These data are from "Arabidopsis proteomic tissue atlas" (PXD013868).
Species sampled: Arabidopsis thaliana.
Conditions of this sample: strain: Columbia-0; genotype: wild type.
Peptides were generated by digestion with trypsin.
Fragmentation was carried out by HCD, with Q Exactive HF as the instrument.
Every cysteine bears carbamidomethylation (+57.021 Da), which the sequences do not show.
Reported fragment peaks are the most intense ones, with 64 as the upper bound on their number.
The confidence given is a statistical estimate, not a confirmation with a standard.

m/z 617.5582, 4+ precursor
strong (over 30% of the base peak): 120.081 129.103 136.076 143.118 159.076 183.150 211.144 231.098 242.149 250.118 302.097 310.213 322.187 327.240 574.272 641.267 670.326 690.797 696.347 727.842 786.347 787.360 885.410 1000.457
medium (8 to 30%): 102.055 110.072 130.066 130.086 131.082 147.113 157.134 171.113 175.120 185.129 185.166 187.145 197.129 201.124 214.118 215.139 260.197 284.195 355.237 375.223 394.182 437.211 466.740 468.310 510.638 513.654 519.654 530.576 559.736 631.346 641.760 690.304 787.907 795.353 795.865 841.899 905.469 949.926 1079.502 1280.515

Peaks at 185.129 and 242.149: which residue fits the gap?
The spacing of 57.020 matches glycine (G), whose residue mass is 57.021.

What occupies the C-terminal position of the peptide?
The residue is arginine (R).

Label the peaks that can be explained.
imm E 102.055, imm H 110.072, imm F 120.081, a2 157.134, y1 175.120, b2 185.129, b3 242.149, internal GLL 284.195, a4 327.240, b4 355.237, b5 468.310, y6 631.346, y12²⁺ 670.326, y13²⁺ 727.842, y15²⁺ 841.899, y16²⁺ 885.410, y8 905.469, y17²⁺ 949.926, y18²⁺ 1000.457

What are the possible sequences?
LAGLLTESDIDSEFAHHQTGVAR - very high, 99%

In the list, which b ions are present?
b2, b3, b4 and b5.

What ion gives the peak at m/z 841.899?
The ion at m/z 841.899 is y15²⁺, corresponding to the last 15 residues (DIDSEFAHHQTGVAR), charge 2+.

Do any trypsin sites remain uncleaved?
Count: 0.

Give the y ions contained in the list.
y1, y6, y8, y12, y13, y15, y16, y17 and y18.